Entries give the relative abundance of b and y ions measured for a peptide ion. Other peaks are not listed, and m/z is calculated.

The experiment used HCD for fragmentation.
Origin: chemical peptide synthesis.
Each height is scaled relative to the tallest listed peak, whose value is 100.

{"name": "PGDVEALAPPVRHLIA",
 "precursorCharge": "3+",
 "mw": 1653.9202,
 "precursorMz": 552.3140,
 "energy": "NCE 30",
 "mz": [451.782, 902.557, 805.504, 670.359, 682.341, 726.902, 753.378, 498.219, 569.257, 203.139, 270.108, 369.177, 403.256, 973.594, 487.301, 155.081, 601.830, 609.383, 1086.678, 543.843],
 "RelativeIntensity": [100, 45, 35, 31, 29, 23, 15, 14, 14, 12, 12, 9, 6, 6, 5, 3, 3, 3, 2, 1],
 "annotation": ["y8 2+", "y8", "y7", "b13 2+", "b7", "b14 2+", "b8", "b5", "b6", "y2", "b3", "b4", "y7 2+", "y9", "y9 2+", "b2", "b12 2+", "y5", "y10", "y10 2+"]}

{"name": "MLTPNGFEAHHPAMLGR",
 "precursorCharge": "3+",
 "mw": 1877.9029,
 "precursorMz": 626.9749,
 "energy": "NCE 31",
 "mz": [767.373, 644.355, 817.896, 245.132, 718.846, 661.825, 781.414, 346.180, 918.473, 322.681, 989.510, 391.211, 633.314, 547.302, 559.780, 1118.552, 232.140, 495.259, 874.438, 175.119, 345.224, 459.740, 476.265, 1322.642, 702.330, 1436.685],
 "RelativeIntensity": [100, 74, 34, 33, 26, 23, 23, 15, 12, 8, 8, 7, 6, 5, 5, 5, 4, 4, 4, 3, 3, 3, 3, 2, 1, 1],
 "annotation": ["y14 2+", "y6", "y15 2+", "b2", "y13 2+", "y12 2+", "y7", "b3", "y8", "y6 2+", "y9", "y7 2+", "y11 2+", "y5", "y10 2+", "y10", "y2", "y9 2+", "y16 2+", "y1", "y3", "y8 2+", "y4", "y12", "b13 2+", "y13"]}

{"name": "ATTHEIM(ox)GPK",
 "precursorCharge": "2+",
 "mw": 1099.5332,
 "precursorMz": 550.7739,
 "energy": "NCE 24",
 "mz": [464.731, 414.208, 690.349, 515.255, 827.408, 561.307, 928.456, 301.187, 540.241, 173.092, 411.199, 448.222, 800.361, 857.382, 244.166, 653.325],
 "RelativeIntensity": [100, 50, 33, 27, 27, 18, 17, 11, 11, 10, 10, 8, 8, 7, 4, 4],
 "annotation": ["y8 2+", "y7 2+", "y6", "y9 2+", "y7", "y5", "y8", "y3", "b5", "b2", "b4", "y4", "b7", "b8", "y2", "b6"]}

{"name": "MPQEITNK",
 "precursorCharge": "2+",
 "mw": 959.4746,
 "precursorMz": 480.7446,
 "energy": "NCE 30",
 "mz": [415.224, 829.441, 732.389, 604.330, 362.203, 475.287, 261.156, 147.113, 229.101, 357.159, 486.202, 599.286, 366.698, 700.333],
 "RelativeIntensity": [100, 40, 20, 18, 13, 9, 8, 7, 4, 4, 4, 2, 1, 1],
 "annotation": ["y7 2+", "y7", "y6", "y5", "y3", "y4", "y2", "y1", "b2", "b3", "b4", "b5", "y6 2+", "b6"]}

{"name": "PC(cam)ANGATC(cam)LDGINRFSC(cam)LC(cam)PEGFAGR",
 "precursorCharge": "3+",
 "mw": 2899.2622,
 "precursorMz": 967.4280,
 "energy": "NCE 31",
 "mz": [920.933, 258.091, 1166.508, 329.128, 733.363, 1165.527, 1229.557, 507.267, 1322.097, 443.171, 1115.004, 1286.578, 978.446, 175.119, 893.393, 1034.988, 1060.419, 1402.112, 778.858, 1201.046, 232.140, 571.229, 835.880, 1006.477, 500.192, 672.277],
 "RelativeIntensity": [100, 75, 56, 30, 29, 28, 24, 23, 22, 17, 17, 17, 15, 12, 12, 9, 8, 8, 4, 4, 3, 3, 3, 3, 2, 2],
 "annotation": ["y16 2+", "b2", "y10", "b3", "y7", "y20 2+", "y22 2+", "y5", "y24 2+", "b4", "y19 2+", "y23 2+", "y17 2+", "y1", "y8", "y18 2+", "b10", "y25 2+", "y13 2+", "y21 2+", "y2", "b6", "y14 2+", "y9", "b5", "b7"]}

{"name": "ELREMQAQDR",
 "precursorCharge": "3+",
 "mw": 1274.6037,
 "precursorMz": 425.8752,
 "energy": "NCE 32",
 "mz": [489.242, 175.119, 418.204, 290.146, 659.318, 517.246, 617.300, 528.278, 573.788, 787.377, 399.235, 245.124],
 "RelativeIntensity": [100, 69, 57, 22, 22, 16, 14, 11, 7, 7, 6, 2],
 "annotation": ["y4", "y1", "y3", "y2", "b5", "y8 2+", "y5", "b4", "y9 2+", "b6", "b3", "y4 2+"]}

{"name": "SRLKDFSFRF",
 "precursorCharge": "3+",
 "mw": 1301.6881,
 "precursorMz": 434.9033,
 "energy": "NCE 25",
 "mz": [556.288, 300.677, 703.356, 469.256, 374.211, 485.319, 600.346, 818.383, 244.140, 357.224, 352.182, 322.187, 243.163, 417.727, 166.086, 278.648, 530.285, 473.743, 569.312, 409.695, 747.415],
 "RelativeIntensity": [100, 51, 39, 36, 31, 30, 29, 18, 11, 11, 10, 6, 4, 4, 3, 3, 3, 2, 2, 1, 1],
 "annotation": ["y4", "b5 2+", "y5", "y3", "b6 2+", "b4", "b5", "y6", "b2", "b3", "y5 2+", "y2", "b4 2+", "b7 2+", "y1", "y4 2+", "y8 2+", "y7 2+", "b9 2+", "y6 2+", "b6"]}

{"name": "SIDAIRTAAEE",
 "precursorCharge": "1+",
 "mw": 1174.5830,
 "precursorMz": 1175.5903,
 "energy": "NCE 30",
 "mz": [860.447, 1028.537, 387.187, 656.373, 316.150, 975.474, 789.410, 500.271, 676.326, 757.420, 899.495],
 "RelativeIntensity": [100, 27, 19, 13, 10, 7, 5, 4, 4, 4, 4],
 "annotation": ["y8", "b10", "b4", "b6", "b3", "y9", "y7", "b5", "y6", "b7", "b9"]}

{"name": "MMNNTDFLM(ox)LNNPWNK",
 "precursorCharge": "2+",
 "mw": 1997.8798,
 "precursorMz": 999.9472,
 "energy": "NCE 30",
 "mz": [544.288, 261.156, 885.458, 772.374, 1032.493, 658.331, 263.088, 1145.577, 377.131, 447.235, 1407.673, 1292.646, 147.113, 491.174, 592.222, 707.249, 1508.720, 854.317, 967.401, 1114.437],
 "RelativeIntensity": [100, 40, 31, 29, 26, 25, 24, 17, 13, 13, 13, 12, 8, 8, 8, 7, 4, 2, 2, 2],
 "annotation": ["y4", "y2", "y7", "y6", "y8", "y5", "b2", "y9", "b3", "y3", "y11", "y10", "y1", "b4", "b5", "b6", "y12", "b7", "b8", "b9"]}

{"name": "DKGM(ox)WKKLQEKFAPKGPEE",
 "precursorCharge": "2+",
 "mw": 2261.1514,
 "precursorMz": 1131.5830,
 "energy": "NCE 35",
 "mz": [656.325, 1131.568, 431.177, 727.362, 374.156, 559.272, 874.430, 1074.070, 448.186, 1372.711, 890.455, 1002.525, 762.360, 1003.539, 1058.056, 907.994, 916.498, 244.129, 634.265, 803.924, 1259.627, 1500.806, 301.151, 945.009, 1010.022, 1260.641],
 "RelativeIntensity": [100, 74, 33, 28, 22, 19, 10, 10, 8, 8, 7, 7, 6, 6, 6, 5, 5, 4, 4, 4, 4, 4, 3, 3, 3, 3],
 "annotation": ["y6", "y10", "y4", "y7", "y3", "y5", "y8", "y18 2+", "b4", "y12", "b7", "y9", "b6", "b8", "b18 2+", "y15 2+", "b15 2+", "b2", "b5", "b13 2+", "y11", "y13", "b3", "b16 2+", "y17 2+", "b10"]}

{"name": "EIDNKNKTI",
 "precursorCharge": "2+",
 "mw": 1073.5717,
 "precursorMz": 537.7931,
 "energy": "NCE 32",
 "mz": [832.452, 233.150, 472.246, 717.425, 600.299, 132.102, 416.730, 359.216, 473.272, 842.437, 475.287, 603.382, 361.245, 714.342, 943.484, 421.722, 945.536],
 "RelativeIntensity": [100, 68, 48, 41, 34, 32, 25, 20, 20, 20, 18, 18, 14, 14, 14, 7, 5],
 "annotation": ["y7", "y2", "b8 2+", "y6", "b5", "y1", "y7 2+", "y6 2+", "y8 2+", "b7", "y4", "y5", "y3", "b6", "b8", "b7 2+", "y8"]}